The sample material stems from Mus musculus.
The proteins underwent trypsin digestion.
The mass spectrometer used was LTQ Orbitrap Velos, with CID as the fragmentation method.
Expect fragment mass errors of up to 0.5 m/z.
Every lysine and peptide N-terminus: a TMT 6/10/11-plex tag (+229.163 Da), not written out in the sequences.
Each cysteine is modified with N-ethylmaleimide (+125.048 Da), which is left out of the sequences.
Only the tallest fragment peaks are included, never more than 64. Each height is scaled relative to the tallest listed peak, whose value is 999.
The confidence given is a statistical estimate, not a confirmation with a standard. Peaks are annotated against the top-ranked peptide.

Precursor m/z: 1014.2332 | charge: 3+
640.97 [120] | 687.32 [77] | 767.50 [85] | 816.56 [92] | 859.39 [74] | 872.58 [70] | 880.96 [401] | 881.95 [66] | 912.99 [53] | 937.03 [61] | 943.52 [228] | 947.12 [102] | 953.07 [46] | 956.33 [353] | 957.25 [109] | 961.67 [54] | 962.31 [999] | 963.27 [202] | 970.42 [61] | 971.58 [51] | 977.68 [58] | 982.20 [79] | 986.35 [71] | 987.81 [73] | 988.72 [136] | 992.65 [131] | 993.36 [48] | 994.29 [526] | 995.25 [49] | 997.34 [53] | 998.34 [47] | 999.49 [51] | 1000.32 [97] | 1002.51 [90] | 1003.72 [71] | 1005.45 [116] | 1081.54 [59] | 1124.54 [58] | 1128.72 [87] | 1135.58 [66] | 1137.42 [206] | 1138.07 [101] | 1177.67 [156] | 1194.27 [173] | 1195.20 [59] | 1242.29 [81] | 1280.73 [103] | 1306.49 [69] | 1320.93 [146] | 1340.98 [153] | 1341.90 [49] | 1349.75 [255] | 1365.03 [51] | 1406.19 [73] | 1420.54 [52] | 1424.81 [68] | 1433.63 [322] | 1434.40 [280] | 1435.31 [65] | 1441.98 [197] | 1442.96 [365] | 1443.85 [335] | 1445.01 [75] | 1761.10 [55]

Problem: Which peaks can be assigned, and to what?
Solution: y6 at 767.50; y11 at 1280.73; y11 2+ at 640.97; y19 2+ at 1177.67; y20 2+ +E at 1242.29; y21 2+ +Q at 1306.49; y22 2+ +S at 1349.75; b4 at 687.32; b6 +TA at 859.39; b11 2+ at 816.56; b12 +E at 1761.10; b14 2+ +PL at 986.35; b17 2+ +SSE at 1137.42; b18 2+ +I at 1194.27; b20 2+ +PR at 1320.93; b22 2+ +PE at 1433.63; b22 3+ at 956.33; y15-H2O 2+ at 988.72; y22-H2O 2+ at 1340.98; b22-H2O 2+ at 1424.81; b12 2+ or b20 3+ at 880.96; b17-H2O 2+ or b9-H2O at 1128.72

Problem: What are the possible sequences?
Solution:
1. LSQETASTVQKEPLSSEIPRPER (99%)

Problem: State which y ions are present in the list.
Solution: y6, y11, y19, y20, y21 and y22.

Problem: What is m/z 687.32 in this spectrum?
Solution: m/z 687.32 is assigned as b4, that is, the first 4 residues (LSQE), charge 1+.

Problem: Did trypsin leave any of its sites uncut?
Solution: No cut occurred after K11, so the count is 1.

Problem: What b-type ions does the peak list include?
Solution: b4, b6, b11, b12, b14, b17, b18, b20 and b22.